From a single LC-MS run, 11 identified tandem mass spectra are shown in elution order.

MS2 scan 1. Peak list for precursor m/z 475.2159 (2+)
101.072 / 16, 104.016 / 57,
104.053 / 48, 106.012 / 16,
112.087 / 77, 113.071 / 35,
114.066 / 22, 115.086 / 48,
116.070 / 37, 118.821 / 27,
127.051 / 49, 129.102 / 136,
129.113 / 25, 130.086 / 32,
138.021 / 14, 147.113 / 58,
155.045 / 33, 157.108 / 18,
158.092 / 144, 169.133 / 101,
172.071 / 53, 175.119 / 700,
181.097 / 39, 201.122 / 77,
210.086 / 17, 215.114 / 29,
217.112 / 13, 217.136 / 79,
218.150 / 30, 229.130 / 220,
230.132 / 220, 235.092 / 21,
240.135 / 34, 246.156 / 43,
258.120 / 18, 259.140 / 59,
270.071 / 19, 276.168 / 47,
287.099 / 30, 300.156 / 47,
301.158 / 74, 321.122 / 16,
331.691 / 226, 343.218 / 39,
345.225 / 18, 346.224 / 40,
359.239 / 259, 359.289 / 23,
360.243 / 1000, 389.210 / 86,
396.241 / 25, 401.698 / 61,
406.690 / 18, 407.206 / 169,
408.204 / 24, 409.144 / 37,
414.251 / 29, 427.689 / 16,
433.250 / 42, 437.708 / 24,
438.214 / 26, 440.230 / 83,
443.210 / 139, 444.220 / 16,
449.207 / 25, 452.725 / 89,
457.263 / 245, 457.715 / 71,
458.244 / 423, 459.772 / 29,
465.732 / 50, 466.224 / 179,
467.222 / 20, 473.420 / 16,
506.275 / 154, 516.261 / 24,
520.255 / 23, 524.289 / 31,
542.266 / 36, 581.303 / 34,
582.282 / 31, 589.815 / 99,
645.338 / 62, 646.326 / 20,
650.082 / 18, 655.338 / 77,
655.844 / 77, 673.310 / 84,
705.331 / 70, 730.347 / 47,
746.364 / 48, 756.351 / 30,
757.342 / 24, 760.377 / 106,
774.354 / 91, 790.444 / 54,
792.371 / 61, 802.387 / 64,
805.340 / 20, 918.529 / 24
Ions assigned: 147.113: y1 +K; 218.150: y2 +A; 389.210: y4 +GN; 520.255: y5 +M; 705.331: y7 +GQ; 802.387: y8 +P; 401.698: y8++; 129.102: y1-H2O; 130.086: y1-NH3; 201.122: y2-NH3; 181.097: b2-CH4SO; 101.072: immonium Q; 104.053: immonium M
Plausible peptides:
1. M(ox)PGQMGNAK [90%]

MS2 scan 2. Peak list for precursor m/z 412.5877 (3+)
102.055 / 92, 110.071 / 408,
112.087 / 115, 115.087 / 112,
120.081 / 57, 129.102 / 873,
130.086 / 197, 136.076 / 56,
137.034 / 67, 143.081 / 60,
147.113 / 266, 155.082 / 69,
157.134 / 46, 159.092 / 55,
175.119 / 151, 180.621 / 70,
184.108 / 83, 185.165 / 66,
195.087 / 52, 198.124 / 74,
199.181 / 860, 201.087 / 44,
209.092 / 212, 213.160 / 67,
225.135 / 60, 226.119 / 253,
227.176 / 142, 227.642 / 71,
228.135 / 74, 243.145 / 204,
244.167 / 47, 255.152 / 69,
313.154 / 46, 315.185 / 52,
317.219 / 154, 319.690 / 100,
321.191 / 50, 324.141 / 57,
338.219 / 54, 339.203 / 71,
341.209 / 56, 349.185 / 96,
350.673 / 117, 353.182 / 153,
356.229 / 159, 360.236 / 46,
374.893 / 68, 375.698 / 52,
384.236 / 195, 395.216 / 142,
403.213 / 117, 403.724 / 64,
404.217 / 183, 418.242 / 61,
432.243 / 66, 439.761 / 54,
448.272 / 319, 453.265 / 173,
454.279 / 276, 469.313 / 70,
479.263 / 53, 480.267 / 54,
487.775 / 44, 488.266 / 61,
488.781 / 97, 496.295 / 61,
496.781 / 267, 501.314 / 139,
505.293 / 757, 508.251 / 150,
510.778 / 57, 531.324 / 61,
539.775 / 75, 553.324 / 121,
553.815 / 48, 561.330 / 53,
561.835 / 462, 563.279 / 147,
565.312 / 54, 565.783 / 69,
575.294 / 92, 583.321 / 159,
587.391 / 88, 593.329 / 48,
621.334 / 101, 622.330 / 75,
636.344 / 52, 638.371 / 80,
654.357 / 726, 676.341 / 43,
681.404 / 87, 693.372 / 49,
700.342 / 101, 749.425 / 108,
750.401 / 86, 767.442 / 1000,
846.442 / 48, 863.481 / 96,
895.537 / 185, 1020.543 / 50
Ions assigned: 147.113: y1 +K; 317.219: y3 +GI; 454.279: y4 +H; 227.642: y4++; 583.321: y5 +E; 654.357: y6 +A; 767.442: y7 +L; 895.537: y8 +K; 448.272: y8++; 505.293: y9++ +N; 561.835: y10++ +I; 374.893: y10+++; 227.176: b2 +LI; 469.313: b4 +NK; 488.781: b9++; 129.102: y1-H2O; 130.086: y1-NH3; 565.312: y5-H2O; 636.344: y6-H2O; 749.425: y7-H2O; 439.761: y8-NH3++; 496.781: y9-NH3++; 553.324: y10-NH3++; 480.267: b9-NH3++; 199.181: a2; 195.087: internal-HG; 201.087: internal-AE; 228.135: internal-IN; 243.145: internal-NK; 356.229: internal-INK; 102.055: immonium E; 110.071: immonium H
Plausible peptides:
1. LINKLAEHGIK [99%]

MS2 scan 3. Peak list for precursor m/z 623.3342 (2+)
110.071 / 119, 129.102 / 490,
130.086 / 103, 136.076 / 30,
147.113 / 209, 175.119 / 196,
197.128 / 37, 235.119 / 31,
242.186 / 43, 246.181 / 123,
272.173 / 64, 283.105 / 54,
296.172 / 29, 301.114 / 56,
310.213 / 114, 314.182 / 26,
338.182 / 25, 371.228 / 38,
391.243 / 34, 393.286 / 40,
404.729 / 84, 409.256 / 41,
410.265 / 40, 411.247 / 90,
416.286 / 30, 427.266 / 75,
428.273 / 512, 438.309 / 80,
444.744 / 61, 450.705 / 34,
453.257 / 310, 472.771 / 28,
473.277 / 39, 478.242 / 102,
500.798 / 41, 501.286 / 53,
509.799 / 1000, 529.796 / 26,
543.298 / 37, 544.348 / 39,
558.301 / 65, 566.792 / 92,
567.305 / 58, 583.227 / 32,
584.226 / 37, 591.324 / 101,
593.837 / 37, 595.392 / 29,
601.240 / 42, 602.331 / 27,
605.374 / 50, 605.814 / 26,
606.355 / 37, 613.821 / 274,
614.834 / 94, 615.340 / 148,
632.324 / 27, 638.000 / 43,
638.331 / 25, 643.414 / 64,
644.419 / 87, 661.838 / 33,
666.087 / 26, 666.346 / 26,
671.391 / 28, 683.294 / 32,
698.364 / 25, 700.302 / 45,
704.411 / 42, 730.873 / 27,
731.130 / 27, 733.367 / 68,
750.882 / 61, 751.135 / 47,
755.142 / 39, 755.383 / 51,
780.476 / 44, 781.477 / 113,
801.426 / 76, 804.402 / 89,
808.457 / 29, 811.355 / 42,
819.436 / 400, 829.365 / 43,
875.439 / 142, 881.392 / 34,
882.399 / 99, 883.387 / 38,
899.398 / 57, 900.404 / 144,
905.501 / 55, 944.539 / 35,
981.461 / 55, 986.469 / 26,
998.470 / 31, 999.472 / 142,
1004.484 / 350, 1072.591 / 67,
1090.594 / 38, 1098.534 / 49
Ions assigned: 175.119: y1 +R; 473.277: y4 +QVA; 602.331: y5 +E; 733.367: y6 +M; 804.402: y7 +A; 875.439: y8 +A; 1004.484: y9 +E; 566.792: y10++ +K; 242.186: b2 +LK; 371.228: b3 +E; 986.469: y9-H2O; 755.383: b7-H2O
Plausible peptides:
1. LKEAAMEQVAR [90%]
Likely also present: EGNYHVQAVVK/2 at m/z 622.33, with 147.113: y1; 246.181: y2; 301.114: b3; 416.286: y4; 544.348: y5; 601.240: b5; 643.414: y6; 700.302: b6; 780.476: y7; 899.398: b8; 998.470: b9

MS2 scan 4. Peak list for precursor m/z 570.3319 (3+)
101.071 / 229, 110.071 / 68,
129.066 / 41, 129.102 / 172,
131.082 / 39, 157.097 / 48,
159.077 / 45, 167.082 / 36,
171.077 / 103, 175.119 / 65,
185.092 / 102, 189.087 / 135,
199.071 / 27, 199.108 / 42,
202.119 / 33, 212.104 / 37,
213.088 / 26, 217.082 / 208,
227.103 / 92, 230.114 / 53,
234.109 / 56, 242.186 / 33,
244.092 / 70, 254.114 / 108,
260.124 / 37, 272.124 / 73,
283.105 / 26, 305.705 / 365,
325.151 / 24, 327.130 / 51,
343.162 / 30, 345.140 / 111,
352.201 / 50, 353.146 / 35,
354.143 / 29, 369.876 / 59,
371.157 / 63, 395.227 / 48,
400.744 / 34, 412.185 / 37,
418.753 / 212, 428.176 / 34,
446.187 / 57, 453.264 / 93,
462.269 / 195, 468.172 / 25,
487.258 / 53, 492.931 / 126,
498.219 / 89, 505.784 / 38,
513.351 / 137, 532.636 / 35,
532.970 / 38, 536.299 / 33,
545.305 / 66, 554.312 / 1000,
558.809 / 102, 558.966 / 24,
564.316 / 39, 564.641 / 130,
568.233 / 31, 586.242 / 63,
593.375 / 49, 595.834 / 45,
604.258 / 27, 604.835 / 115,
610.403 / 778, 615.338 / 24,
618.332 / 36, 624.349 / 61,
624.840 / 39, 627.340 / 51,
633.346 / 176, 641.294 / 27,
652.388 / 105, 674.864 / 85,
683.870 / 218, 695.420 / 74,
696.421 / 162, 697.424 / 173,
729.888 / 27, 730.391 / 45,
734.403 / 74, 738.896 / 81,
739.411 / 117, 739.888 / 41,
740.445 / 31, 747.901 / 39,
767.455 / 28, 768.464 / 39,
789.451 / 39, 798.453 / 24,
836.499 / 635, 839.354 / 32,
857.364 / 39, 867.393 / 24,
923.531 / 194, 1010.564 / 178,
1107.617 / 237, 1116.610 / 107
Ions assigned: 175.119: y1 +R; 652.388: y6; 789.451: y7 +H; 395.227: y7++; 1116.610: y10 +PMV; 558.809: y10++; 627.340: y11++ +H; 734.403: y13++ +TL; 798.453: y14++ +K; 532.636: y14+++; 242.186: b2 +LK; 593.375: b5 +TLH; 110.071: immonium H; 532.970: y14+++ 13C
Plausible peptides:
1. LKTLHPMVHGGLLHR [90%]
Likely also present: TDQTGTPSSPEPPKLR/3 at m/z 570.96, with 217.082: b2; 345.140: b3; 446.187: b4; 513.351: y4; 604.258: b6; 610.403: y5; 836.499: y7; 923.531: y8; 1010.564: y9; 1107.617: y10

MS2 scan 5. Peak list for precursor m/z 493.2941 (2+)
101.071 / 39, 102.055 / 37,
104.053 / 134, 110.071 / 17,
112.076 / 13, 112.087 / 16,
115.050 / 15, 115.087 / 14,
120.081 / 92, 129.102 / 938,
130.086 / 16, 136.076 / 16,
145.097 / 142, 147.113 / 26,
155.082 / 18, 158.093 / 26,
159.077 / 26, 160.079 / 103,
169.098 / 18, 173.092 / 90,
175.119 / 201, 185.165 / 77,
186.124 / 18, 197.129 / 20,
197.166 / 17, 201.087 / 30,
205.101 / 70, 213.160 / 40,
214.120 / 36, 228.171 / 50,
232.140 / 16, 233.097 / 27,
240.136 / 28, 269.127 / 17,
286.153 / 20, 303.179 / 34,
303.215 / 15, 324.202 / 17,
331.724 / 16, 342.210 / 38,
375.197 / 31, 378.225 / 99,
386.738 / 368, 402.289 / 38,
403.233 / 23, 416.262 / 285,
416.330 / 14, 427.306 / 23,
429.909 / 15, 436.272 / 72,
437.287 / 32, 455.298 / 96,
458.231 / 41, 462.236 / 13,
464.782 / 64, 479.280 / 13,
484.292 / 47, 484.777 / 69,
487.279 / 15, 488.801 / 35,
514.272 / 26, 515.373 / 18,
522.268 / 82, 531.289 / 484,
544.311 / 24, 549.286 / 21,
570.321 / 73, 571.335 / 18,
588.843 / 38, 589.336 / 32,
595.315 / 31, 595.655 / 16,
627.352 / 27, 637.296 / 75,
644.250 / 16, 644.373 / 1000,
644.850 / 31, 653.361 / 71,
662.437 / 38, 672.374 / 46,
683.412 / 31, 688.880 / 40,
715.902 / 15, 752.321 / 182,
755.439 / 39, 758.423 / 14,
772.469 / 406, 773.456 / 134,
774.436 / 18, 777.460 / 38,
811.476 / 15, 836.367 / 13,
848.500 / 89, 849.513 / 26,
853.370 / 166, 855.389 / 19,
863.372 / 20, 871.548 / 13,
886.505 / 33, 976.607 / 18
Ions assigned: 175.119: y1 +R; 303.179: y2 +Q; 416.262: y3 +L; 531.289: y4 +D; 644.373: y5 +L; 772.469: y6 +K; 386.738: y6++; 436.272: y7++ +V; 464.782: y8++ +G; 115.050: b2 +GG; 214.120: b3 +V; 342.210: b4 +K; 455.298: b5 +L; 570.321: b6 +D; 683.412: b7 +L; 811.476: b8 +Q; 158.093: y1-NH3; 286.153: y2-NH3; 627.352: y5-NH3; 755.439: y6-NH3; 378.225: y6-NH3++; 324.202: b4-H2O; 437.287: b5-H2O; 186.124: a3; 427.306: a5; 484.292: precursor-H2O++; 484.777: precursor-NH3++; 228.171: internal-VK; 101.071: immonium Q; 112.087: immonium R-NH3
Plausible peptides:
1. GGVKLDLQR [99%]
Likely also present: MTDDFAER/2 at m/z 492.71, with 233.097: b2; 375.197: y3; 522.268: y4; 637.296: y5; 752.321: y6; 853.370: y7

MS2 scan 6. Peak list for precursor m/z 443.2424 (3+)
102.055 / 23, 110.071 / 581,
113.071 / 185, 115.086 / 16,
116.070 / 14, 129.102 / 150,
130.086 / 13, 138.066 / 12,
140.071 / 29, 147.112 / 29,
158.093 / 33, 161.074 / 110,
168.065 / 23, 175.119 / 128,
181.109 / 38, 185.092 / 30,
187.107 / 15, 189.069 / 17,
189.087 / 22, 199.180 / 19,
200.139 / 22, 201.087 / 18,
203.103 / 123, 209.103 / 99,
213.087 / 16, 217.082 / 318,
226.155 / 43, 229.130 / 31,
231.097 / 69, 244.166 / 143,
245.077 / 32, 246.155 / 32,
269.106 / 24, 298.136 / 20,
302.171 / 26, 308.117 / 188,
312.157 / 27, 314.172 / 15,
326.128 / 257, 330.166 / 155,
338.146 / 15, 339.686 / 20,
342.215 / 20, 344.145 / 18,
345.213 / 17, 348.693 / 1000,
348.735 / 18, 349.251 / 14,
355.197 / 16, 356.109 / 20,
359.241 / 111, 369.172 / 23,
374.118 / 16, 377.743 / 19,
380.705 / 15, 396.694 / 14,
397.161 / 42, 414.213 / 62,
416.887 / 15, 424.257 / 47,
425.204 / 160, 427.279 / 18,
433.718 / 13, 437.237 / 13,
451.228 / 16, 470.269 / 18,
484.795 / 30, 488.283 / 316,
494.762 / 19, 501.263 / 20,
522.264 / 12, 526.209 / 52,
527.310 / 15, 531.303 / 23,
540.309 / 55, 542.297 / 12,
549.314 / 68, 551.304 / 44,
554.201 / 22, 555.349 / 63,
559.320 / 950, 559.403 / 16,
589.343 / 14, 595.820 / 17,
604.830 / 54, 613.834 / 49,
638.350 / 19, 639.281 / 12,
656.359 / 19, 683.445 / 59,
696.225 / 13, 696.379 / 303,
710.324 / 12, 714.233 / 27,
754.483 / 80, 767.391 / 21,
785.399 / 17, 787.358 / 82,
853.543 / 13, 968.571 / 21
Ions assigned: 147.112: y1 +K; 244.166: y2 +P; 345.213: y3 +T; 555.349: y5 +LP; 683.445: y6 +K; 754.483: y7 +A; 377.743: y7++; 853.543: y8 +V; 427.279: y8++; 968.571: y9 +D; 484.795: y9++; 549.314: y10++ +E; 613.834: y11++ +E; 231.097: b2 +TE; 129.102: y1-H2O; 130.086: y1-NH3; 226.155: y2-H2O; 424.257: y4-H2O; 540.309: y10-H2O++; 604.830: y11-H2O++; 213.087: b2-H2O; 203.103: a2; 437.237: precursor-H2O+++; 102.055: immonium E
Plausible peptides:
1. TEEDVAKLPTPK [90%]

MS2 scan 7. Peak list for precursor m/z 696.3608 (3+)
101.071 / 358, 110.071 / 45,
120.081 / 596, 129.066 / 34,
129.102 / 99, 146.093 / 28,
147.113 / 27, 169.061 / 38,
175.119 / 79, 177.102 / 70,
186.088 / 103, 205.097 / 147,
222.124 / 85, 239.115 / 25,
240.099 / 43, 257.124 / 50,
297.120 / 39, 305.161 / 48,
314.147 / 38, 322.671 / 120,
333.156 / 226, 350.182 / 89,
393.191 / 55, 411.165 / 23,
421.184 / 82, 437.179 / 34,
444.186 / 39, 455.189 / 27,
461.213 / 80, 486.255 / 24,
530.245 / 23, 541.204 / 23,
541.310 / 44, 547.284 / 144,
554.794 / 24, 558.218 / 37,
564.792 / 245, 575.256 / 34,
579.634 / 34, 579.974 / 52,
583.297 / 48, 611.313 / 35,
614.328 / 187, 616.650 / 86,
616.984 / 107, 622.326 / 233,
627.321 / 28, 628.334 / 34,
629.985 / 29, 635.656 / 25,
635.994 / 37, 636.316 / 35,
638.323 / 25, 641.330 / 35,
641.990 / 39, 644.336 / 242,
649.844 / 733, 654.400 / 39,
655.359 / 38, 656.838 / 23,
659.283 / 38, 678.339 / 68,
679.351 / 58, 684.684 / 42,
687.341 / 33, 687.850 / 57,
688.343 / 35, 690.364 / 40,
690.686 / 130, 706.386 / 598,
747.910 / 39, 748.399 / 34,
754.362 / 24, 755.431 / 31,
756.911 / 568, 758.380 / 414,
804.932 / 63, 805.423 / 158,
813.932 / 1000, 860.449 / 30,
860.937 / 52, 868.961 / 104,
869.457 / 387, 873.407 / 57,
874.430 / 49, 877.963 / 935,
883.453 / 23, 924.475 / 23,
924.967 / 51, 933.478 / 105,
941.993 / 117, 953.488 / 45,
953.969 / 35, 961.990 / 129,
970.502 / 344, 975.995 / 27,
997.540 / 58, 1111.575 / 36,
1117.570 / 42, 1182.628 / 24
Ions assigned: 175.119: y1 +R; 547.284: y5; 644.336: y6 +P; 322.671: y6++; 758.380: y7 +N; 873.407: y8 +D; 564.792: y10++ +RV; 614.328: y11++ +V; 649.844: y12++ +A; 706.386: y13++ +I; 756.911: y14++ +T; 813.932: y15++ +N; 877.963: y16++ +Q; 941.993: y17++ +Q; 628.334: y17+++; 970.502: y18++ +G; 205.097: b2 +FG; 333.156: b3 +Q; 461.213: b4 +Q; 575.256: b5 +N; 641.330: y12-NH3++; 747.910: y14-H2O++; 748.399: y14-NH3++; 804.932: y15-H2O++; 805.423: y15-NH3++; 868.961: y16-H2O++; 869.457: y16-NH3++; 933.478: y17-NH3++; 961.990: y18-NH3++; 444.186: b4-NH3; 659.283: b6-NH3; 656.838: b12-NH3++; 177.102: a2; 305.161: a3; 690.686: precursor-NH3+++; 186.088: internal-GQ; 257.124: internal-QQ; 314.147: internal-GQQ; 101.071: immonium Q; 120.081: immonium F
Plausible peptides:
1. FGQQNTIAVRVDNPPSTSR [99%]

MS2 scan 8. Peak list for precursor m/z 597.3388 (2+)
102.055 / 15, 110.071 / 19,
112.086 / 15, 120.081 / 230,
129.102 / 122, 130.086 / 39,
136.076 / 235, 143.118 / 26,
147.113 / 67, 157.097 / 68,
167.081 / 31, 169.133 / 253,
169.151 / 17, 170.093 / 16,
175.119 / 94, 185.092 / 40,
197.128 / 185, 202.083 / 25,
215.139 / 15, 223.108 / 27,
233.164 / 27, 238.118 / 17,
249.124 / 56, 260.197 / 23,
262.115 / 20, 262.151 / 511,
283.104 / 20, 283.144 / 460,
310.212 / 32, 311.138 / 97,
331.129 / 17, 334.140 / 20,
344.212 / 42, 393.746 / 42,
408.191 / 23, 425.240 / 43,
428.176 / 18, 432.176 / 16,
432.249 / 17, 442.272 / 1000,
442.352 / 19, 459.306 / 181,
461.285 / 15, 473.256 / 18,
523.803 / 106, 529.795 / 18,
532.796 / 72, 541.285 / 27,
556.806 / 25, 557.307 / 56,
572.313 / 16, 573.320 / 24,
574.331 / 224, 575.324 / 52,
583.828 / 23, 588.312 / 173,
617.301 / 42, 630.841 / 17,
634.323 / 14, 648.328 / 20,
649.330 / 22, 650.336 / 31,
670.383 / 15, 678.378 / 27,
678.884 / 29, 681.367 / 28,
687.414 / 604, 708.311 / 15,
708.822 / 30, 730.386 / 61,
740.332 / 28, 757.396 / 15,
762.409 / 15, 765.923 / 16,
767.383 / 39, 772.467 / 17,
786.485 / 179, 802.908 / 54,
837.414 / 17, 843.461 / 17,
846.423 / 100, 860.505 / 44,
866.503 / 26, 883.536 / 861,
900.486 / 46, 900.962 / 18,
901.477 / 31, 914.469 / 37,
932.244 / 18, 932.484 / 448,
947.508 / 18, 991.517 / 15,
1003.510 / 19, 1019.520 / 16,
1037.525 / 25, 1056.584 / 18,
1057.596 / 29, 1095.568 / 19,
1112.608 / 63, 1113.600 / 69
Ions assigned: 175.119: y1 +R; 459.306: y4 +GKV; 574.331: y5 +D; 687.414: y6 +I; 344.212: y6++; 786.485: y7 +V; 393.746: y7++; 883.536: y8 +P; 442.272: y8++; 523.803: y9++ +Y; 311.138: b2 +FY; 408.191: b3 +P; 557.307: y5-NH3; 670.383: y6-NH3; 866.503: y8-NH3; 283.144: a2; 169.133: internal-PV-CO; 197.128: internal-PV; 310.212: internal-PVI; 425.240: internal-PVID; 112.086: immonium R-NH3; 120.081: immonium F; 136.076: immonium Y
Plausible peptides:
1. FYPVIDGKVR [99%]
Likely also present: EFGLLTRDSR/2 at m/z 597.31, with 262.151: y2; 334.140: b3; 634.323: y5; 932.484: b8; 1019.520: b9

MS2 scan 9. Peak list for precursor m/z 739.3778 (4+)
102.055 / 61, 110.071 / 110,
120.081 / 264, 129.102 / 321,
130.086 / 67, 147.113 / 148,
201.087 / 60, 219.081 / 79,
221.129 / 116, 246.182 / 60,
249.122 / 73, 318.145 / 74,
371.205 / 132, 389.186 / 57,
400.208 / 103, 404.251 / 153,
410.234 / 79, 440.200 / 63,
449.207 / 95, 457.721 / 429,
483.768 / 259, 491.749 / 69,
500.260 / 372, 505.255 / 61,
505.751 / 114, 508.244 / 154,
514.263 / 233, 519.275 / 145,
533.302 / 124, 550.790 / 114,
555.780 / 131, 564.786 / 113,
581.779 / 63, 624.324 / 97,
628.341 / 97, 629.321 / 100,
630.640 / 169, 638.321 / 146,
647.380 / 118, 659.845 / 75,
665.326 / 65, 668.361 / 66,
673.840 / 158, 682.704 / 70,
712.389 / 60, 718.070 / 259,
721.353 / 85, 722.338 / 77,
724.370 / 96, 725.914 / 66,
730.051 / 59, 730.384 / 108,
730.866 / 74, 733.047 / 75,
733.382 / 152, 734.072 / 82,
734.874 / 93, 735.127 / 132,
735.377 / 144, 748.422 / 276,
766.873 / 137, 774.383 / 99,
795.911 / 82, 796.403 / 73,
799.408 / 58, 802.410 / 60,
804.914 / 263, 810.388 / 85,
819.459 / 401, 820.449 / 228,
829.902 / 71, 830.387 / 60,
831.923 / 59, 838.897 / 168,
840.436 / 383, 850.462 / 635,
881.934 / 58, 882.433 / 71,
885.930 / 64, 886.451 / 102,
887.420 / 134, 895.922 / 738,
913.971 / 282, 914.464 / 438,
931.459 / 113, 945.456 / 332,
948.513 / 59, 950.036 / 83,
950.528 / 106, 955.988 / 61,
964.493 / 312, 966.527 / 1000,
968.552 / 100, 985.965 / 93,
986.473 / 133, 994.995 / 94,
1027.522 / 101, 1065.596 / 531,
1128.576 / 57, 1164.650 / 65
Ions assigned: 147.113: y1 +K; 246.182: y2 +V; 404.251: y4 +GT; 519.275: y5 +D; 647.380: y6 +K; 748.422: y7 +T; 819.459: y8 +A; 410.234: y8++; 966.527: y9 +F; 483.768: y9++; 1065.596: y10 +V; 533.302: y10++; 804.914: y16++; 840.436: y17++ +A; 913.971: y18++ +F; 964.493: y19++ +T; 371.205: b3 +RVD; 628.341: b5 +EK; 799.408: b7 +GN; 400.208: b7++; 457.721: b8++ +D; 1027.522: b9 +I; 514.263: b9++; 1128.576: b10 +T; 564.786: b10++; 638.321: b11++ +F; 673.840: b12++ +A; 766.873: b14++ +EG; 810.388: b15++ +S; 838.897: b16++ +G; 895.922: b17++ +N; 945.456: b18++ +V; 630.640: b18+++; 994.995: b19++ +V; 129.102: y1-H2O; 130.086: y1-NH3; 948.513: y9-H2O; 795.911: y16-H2O++; 796.403: y16-NH3++; 831.923: y17-NH3++; 955.988: y19-NH3++; 120.081: b2-NH3++; 449.207: b8-NH3++; 505.255: b9-H2O++; 505.751: b9-NH3++; 555.780: b10-H2O++; 629.321: b11-H2O++; 665.326: b12-NH3++; 830.387: b16-NH3++; 986.473: b19-NH3++; 734.874: precursor-H2O++++; 735.127: precursor-NH3++++; 201.087: internal-AE; 221.129: internal-TF-CO; 249.122: internal-TF; 102.055: immonium E; 735.377: precursor-NH3++++ 13C; 914.464: y18++ 13C
Plausible peptides:
1. RVDEKGNDITFAEGSGNVVFATKDGTVK [99%]

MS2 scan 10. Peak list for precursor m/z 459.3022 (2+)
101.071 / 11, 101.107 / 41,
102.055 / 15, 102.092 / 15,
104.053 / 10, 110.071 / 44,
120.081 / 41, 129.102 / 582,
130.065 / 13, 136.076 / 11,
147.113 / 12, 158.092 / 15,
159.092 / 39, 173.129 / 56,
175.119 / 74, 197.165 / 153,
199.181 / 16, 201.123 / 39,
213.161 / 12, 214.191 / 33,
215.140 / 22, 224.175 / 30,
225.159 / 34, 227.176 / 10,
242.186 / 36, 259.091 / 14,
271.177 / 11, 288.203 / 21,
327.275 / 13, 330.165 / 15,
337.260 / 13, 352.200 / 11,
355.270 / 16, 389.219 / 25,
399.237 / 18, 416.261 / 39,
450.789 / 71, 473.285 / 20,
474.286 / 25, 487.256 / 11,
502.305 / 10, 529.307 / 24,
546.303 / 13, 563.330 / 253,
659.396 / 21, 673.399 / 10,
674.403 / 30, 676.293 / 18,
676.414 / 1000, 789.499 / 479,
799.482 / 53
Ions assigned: 175.119: y1 +R; 288.203: y2 +L; 416.261: y3 +Q; 563.330: y4 +F; 676.414: y5 +L; 789.499: y6 +I; 242.186: b2 +KI; 355.270: b3 +L; 158.092: y1-NH3; 271.177: y2-NH3; 399.237: y3-NH3; 546.303: y4-NH3; 224.175: b2-H2O; 225.159: b2-NH3; 337.260: b3-H2O; 101.107: a1; 214.191: a2; 327.275: a3; 450.789: precursor-NH3++; 199.181: internal-IL-CO; 227.176: internal-IL; 389.219: internal-LFQ; 502.305: internal-ILFQ; 101.071: immonium Q; 120.081: immonium F
Plausible peptides:
1. KILFQLR [99%]

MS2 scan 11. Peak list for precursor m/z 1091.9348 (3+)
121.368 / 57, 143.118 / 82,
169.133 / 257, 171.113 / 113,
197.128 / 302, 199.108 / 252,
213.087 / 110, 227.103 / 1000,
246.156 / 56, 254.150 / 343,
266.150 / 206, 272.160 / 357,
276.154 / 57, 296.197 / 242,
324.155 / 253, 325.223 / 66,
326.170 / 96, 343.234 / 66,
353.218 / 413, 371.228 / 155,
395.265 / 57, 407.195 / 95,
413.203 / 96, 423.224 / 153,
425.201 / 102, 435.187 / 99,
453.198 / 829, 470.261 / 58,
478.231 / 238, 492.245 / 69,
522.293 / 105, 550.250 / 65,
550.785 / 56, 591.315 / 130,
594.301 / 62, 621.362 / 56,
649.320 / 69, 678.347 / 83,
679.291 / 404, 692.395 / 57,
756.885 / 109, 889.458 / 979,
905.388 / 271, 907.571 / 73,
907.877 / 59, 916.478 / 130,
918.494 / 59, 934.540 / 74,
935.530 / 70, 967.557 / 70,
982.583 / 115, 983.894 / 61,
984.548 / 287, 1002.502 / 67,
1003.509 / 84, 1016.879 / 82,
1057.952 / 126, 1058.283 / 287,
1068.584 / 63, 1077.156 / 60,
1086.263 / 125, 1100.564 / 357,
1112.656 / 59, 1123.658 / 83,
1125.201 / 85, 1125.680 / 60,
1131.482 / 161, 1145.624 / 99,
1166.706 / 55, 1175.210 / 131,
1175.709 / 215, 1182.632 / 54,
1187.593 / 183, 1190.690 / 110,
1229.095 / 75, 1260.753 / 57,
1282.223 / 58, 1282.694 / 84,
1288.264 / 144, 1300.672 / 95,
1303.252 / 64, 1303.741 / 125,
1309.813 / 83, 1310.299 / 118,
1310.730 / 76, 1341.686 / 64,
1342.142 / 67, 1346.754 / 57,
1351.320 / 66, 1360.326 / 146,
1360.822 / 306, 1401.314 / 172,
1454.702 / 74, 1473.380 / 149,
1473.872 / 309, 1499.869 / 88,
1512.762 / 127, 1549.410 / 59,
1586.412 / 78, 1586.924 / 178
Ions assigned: 246.156: y2 +AR; 984.548: y9; 1068.584: y19++; 1182.632: y21++ +ID; 470.261: b4; 1145.624: b20++; 1086.263: precursor-NH3+++
Plausible peptides:
1. IIQDLQAKIDGNKESLFTFKPGDVKLEAR [90%]

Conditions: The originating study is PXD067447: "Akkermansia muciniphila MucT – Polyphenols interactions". The sample originates from Akkermansia muciniphila ATCC BAA-835. Recorded for this sample: strain: MucT (ATCC BAA-835); material: cells; medium: basal medium; treatment: vehicle control; time: 12 h. Digestion: trypsin. How were the spectra acquired? On Orbitrap Exploris 480, using HCD.